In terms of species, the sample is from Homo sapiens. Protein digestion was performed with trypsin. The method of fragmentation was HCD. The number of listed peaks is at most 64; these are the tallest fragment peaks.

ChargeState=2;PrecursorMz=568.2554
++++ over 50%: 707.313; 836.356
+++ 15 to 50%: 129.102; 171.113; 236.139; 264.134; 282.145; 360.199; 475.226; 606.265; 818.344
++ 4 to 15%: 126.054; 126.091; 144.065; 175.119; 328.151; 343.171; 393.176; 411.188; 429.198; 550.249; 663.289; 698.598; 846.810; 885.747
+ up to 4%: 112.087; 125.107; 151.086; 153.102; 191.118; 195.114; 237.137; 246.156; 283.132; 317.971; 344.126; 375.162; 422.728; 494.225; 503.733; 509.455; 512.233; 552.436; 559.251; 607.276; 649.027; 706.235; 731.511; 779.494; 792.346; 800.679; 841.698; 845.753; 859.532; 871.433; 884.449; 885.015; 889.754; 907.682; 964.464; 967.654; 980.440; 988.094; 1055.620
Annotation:
112.087  immonium R-NH3
144.065  a1
175.119  y1
246.156  y2
282.145  b2-H2O
283.132  b2-NH3
343.171  y3-NH3
360.199  y3
411.188  b3-H2O
429.198  b3
475.226  y4
512.233  b4-H2O
559.251  prec-H2O++
606.265  y5
707.313  y6
818.344  y7-H2O
836.356  y7
Best match: (+42.01)-EKETMDNAR
Conf.: confident, 98%
Mods: acetylation on the N-terminus
Molecular formula: C44H74N14O19S
Theoretical neutral mass: 1134.4975 Da
Intensity explained: 56%
Bond coverage: 7 of 8
Protein's organism: Homo sapiens